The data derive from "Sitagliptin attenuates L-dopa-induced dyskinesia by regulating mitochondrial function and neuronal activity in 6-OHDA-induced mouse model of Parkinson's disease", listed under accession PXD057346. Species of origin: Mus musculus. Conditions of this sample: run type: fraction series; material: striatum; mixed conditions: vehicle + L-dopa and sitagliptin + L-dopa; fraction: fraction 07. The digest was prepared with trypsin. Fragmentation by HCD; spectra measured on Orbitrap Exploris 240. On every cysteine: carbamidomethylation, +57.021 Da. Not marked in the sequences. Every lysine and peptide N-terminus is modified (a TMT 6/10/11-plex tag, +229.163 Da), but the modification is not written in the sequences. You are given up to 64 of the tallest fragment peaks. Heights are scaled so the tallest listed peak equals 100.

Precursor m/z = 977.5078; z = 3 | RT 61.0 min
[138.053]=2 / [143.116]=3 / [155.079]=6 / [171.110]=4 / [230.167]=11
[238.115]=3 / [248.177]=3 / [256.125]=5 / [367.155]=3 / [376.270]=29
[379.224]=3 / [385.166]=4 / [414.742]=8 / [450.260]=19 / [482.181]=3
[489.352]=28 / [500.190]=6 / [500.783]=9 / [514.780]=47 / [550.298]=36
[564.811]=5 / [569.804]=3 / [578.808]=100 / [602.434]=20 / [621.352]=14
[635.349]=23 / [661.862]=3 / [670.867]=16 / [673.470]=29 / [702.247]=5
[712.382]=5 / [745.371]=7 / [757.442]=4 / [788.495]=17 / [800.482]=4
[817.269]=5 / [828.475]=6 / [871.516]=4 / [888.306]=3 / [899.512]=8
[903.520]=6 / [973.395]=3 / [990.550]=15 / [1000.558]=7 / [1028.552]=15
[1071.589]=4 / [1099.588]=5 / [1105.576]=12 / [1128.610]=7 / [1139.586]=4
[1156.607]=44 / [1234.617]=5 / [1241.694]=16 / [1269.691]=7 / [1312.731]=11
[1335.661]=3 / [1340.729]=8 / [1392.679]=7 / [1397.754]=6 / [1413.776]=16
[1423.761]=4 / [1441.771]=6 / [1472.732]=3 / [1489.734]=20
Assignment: RAAAASAAEAGIATPGTEDSDDALLK, 99%
PTMs: only the fixed ones | Precursor mass error: -13.0 ppm | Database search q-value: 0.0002 | Source protein: 26S proteasome non-ATPase regulatory subunit 4 (Psmd4, O35226) | Location: 237-262 | Taxon: Mus musculus
Peak labels: 376.270 = y1; 489.352 = y2; 602.434 = y3; 673.470 = y4; 788.495 = y5; 903.520 = y6; 990.550 = y7; 1105.576 = y8; 1234.617 = y9; 1335.661 = y10; 1392.679 = y11; 1489.734 = y12; 745.371 = y12^2+; 757.442 = b6; 379.224 = b6^2+; 828.475 = b7; 414.742 = b7^2+; 899.512 = b8; 450.260 = b8^2+; 1028.552 = b9; 514.780 = b9^2+; 1099.588 = b10; 550.298 = b10^2+; 1156.607 = b11; 578.808 = b11^2+; 1269.691 = b12; 635.349 = b12^2+; 1340.729 = b13; 670.867 = b13^2+; 1441.771 = b14; 1139.586 = b11-NH3; 569.804 = b11-H2O^2+; 661.862 = b13-H2O^2+; 1423.761 = b14-H2O; 712.382 = b14-H2O^2+; 800.482 = a7; 871.516 = a8; 1000.558 = a9; 1071.589 = a10; 1128.610 = a11; 1241.694 = a12; 1312.731 = a13; 1413.776 = a14; 143.116 = internal-GI-CO; 155.079 = internal-PG; 171.110 = internal-GI; 238.115 = internal-TPG-H2O; 256.125 = internal-TPG; 385.166 = internal-PGTE; 500.190 = internal-PGTED; 230.167 = intact tag